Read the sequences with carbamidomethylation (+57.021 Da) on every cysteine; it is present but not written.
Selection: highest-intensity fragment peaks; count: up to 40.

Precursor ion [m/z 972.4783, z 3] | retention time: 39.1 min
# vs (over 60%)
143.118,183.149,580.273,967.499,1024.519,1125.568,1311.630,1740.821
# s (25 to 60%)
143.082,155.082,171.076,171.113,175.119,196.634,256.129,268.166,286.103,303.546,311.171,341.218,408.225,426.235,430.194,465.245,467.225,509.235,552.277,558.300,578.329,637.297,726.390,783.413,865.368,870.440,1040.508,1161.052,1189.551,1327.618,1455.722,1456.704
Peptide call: unidentified
Measured neutral mass: 2914.413 Da

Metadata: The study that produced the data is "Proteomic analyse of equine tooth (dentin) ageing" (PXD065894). Sampled organism(s): Equus caballus. Label-free proteomics of equine cheek tooth dentin to find protein changes with ageing and with dental disease (apical infection). Teeth came from three groups of five horses: mature adult, old (healthy, age-matched control for disease) and diseased; this dataset is the dentin part of a four-tissue study. Sample details: material: dentin. For digestion, trypsin was used. The spectra were recorded on Q Exactive HF.